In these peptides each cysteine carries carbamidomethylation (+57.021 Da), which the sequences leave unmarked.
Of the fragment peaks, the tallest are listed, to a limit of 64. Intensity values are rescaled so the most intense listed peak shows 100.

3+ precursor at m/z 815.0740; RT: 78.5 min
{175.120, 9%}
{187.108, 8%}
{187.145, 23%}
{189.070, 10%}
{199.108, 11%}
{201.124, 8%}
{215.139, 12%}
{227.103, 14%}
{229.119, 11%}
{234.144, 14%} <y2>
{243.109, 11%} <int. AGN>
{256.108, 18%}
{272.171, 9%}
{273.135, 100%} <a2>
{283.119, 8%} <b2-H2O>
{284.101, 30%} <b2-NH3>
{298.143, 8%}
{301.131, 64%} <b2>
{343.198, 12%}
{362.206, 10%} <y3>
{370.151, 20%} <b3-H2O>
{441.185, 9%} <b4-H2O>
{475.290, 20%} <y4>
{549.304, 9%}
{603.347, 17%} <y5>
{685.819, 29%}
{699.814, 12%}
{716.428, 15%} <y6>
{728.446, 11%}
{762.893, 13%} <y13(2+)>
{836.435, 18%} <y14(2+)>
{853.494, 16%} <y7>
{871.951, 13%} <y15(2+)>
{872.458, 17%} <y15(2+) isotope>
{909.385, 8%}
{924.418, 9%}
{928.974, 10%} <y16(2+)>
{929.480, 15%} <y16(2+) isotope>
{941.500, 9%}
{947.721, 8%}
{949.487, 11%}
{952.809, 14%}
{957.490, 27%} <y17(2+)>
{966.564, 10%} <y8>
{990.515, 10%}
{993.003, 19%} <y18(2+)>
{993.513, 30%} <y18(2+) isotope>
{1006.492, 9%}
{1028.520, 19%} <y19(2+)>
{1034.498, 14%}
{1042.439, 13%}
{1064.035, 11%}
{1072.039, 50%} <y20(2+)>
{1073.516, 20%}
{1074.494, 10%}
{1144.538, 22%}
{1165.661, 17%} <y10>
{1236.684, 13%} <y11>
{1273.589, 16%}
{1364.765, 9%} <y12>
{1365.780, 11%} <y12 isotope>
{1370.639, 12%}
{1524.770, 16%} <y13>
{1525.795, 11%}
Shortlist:
* NWSAAGNAFCQAAQLHLQLQSK - 99%
Mods: only the fixed ones
Error: +5.7 ppm
Cleavages seen: 18 of 21

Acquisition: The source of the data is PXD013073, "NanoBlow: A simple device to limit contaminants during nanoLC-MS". Biological source: Mus musculus. Recorded for this sample: material: brain tryptic digest; dose: 100 ng peptide injected. The proteins had been digested by trypsin. Data were collected with HCD fragmentation on Q Exactive.